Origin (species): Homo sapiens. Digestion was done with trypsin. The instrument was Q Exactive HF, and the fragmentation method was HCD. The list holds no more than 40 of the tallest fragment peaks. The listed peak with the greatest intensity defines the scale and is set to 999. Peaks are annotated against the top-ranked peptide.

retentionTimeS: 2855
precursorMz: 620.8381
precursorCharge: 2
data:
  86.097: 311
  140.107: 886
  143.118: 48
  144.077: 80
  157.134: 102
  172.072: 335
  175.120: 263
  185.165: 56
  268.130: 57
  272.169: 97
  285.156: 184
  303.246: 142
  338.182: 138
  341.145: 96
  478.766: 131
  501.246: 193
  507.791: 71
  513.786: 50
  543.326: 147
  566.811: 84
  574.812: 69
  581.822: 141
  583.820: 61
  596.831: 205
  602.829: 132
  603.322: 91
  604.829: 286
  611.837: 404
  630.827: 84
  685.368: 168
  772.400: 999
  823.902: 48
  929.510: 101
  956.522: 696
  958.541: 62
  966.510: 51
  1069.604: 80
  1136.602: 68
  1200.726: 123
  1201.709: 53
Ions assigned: 175.120 y_1+ +R, 338.182 y_2+ +Y, 501.246 y_3+ +Y, 685.368 y_4+ +K(prop), 772.400 y_5+ +S, 956.522 y_6+ +K(prop), 478.766 y_6++, 1069.604 y_7+ +L, 172.072 b_2+ +NG, 285.156 b_3+ +L, 268.130 b_3-NH3+, 144.077 a_2+, 611.837 precursor-H2O++, 86.097 immonium L/I
Interpretation: NGLK(prop)SK(prop)YYR
Reliability: probable
PTMs: propionylation on K4 and propionylation on K6
Precursor error: +0.4 ppm
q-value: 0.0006
From protein: Retinoic acid-induced protein 3 (GPRC5A, Q8NFJ5)
Residues: 11-19
Neutral mass: 1239.662 Da